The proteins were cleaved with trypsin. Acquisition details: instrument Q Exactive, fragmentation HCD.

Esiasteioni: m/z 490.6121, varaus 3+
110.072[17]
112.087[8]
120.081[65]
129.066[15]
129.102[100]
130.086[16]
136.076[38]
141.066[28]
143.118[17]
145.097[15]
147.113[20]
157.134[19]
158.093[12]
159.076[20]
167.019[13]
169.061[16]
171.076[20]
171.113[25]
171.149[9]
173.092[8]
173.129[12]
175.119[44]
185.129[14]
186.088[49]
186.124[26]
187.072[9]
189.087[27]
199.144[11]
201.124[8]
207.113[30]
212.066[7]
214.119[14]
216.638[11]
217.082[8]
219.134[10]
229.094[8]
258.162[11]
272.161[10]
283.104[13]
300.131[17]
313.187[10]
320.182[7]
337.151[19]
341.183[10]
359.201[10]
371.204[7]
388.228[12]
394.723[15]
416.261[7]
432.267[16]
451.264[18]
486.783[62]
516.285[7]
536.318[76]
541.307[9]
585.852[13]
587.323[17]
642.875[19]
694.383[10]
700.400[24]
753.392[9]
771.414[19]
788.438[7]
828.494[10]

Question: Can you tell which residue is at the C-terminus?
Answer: R, that is, arginine.

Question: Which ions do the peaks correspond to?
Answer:
175.119	y1+ +R
432.267	y3+ +TR
216.638	y3++
359.201	y6++ +GID
788.438	y7+ +A
394.723	y7++
451.264	y8++ +I
486.783	y9++ +A
536.318	y10++ +V
585.852	y11++ +V
642.875	y12++ +N
186.088	b2+ +AN
300.131	b3+ +N
771.414	y7-NH3+
169.061	b2-NH3+
283.104	b3-NH3+
158.093	a2+
313.187	int(NVV)
112.087	imm R-NH3

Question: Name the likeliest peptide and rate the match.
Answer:
- ANNVVAIAGIDTRR (0.99)

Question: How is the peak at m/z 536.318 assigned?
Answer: You are looking at y10++ at m/z 536.318, which corresponds to the last 10 residues (VAIAGIDTRR), charge 2+.

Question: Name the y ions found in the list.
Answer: y1, y3, y6, y7, y8, y9, y10, y11 and y12.

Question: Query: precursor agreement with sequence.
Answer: The calculated value is m/z 490.6110, and the resulting error is +2.3 ppm.